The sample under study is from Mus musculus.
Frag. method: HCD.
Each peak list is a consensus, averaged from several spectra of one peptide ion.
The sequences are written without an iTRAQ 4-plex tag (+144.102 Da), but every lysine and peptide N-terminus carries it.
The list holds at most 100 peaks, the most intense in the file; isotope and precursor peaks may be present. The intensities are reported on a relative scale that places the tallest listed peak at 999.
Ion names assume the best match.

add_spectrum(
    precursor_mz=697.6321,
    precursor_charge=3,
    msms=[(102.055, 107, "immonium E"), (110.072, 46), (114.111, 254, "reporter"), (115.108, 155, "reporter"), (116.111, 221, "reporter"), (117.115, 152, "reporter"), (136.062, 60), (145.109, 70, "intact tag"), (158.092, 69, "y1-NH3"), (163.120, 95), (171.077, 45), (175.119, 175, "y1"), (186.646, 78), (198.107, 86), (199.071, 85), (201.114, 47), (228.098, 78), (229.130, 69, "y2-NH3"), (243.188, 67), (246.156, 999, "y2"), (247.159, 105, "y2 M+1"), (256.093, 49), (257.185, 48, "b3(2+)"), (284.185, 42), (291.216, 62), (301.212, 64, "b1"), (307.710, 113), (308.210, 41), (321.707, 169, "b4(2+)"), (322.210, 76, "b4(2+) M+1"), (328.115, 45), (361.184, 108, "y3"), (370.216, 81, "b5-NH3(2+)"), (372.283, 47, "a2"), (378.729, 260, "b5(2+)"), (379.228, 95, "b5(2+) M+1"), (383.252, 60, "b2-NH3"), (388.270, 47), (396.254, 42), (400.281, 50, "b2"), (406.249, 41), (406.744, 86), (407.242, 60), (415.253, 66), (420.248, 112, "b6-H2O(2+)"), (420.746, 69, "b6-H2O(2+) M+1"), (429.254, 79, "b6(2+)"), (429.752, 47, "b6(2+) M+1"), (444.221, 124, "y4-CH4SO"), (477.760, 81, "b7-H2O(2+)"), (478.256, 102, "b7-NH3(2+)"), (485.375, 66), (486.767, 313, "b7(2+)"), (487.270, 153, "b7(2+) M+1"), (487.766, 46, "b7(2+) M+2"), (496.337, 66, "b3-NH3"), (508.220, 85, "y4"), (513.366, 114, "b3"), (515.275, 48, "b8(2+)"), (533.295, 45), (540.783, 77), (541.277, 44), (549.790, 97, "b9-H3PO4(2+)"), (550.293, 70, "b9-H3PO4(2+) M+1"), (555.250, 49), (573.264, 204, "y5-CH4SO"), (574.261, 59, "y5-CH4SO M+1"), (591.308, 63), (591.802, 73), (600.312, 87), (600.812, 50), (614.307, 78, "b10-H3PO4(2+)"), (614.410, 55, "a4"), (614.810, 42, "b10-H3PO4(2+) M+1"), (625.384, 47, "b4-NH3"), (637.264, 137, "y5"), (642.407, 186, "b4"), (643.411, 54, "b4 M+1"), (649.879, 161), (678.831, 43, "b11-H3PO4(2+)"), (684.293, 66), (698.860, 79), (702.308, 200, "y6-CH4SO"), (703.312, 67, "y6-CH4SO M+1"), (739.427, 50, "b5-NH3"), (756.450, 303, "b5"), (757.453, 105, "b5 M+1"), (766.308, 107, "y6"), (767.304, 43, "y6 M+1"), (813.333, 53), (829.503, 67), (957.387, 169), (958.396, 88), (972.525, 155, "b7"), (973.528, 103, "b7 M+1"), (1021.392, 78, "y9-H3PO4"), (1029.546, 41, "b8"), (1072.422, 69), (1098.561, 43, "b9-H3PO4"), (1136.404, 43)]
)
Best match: RVIENTDGS[Phospho]EEEM[Oxidation]DAR 99%
Monoisotopic mass: 2089.8745 Da; Explained intensity: 73%; Taxon: Mus musculus; Order taken from the database: S9-E10